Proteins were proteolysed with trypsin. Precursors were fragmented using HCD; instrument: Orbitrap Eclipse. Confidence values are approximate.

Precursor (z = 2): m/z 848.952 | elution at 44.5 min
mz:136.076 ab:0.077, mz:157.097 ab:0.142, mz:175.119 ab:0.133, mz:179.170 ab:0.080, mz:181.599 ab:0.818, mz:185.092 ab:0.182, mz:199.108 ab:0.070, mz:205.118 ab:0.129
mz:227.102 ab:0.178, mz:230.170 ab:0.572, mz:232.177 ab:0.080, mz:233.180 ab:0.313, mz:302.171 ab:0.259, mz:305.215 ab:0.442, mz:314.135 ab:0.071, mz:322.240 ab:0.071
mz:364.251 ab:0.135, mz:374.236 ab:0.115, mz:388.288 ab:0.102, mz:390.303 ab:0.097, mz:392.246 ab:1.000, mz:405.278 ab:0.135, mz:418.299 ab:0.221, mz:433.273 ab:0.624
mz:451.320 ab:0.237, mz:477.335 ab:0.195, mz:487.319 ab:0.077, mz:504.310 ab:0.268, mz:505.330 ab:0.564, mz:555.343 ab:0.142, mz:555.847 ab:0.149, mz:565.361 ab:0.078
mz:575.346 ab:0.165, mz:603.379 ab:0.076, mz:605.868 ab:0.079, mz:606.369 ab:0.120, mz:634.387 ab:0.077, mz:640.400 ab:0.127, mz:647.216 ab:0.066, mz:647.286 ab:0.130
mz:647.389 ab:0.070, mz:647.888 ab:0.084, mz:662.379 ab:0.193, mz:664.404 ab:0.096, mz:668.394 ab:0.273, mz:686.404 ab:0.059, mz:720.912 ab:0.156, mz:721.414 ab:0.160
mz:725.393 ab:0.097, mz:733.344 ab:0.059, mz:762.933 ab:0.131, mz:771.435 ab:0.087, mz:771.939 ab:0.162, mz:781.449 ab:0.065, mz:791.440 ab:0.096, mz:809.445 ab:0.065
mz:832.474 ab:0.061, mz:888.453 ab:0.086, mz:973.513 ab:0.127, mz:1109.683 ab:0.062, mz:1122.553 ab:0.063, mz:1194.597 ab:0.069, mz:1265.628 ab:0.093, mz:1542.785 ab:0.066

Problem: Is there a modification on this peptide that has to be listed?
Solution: Yes, it carries a TMTpro tag on the N-terminus, carbamidomethylation on C7 and a TMTpro tag on K9.

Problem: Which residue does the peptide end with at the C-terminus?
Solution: Lysine [K].

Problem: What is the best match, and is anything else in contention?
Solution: (tmtpro)-QAASFYC(cam)NK(tmtpro)
Posterior probability: 99%

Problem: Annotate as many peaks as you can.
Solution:
imm Y	136.076
intact tag	305.215
a1	405.278
b1	433.273
y1	451.320
b2	504.310
y2	565.361
b3	575.346
a4	634.387
b4	662.379
y3	725.393
a5	781.449
b5-H2O	791.440
b5	809.445
y4	888.453
y6	1122.553

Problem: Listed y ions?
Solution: y1, y2, y3, y4 and y6.

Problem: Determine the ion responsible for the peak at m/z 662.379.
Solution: The ion b4 gives the peak at m/z 662.379; it corresponds to the first 4 residues (QAAS), charge 1+.

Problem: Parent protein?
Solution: 4-hydroxyphenylpyruvate dioxygenase (Hpd, P49429), residues 31 to 39.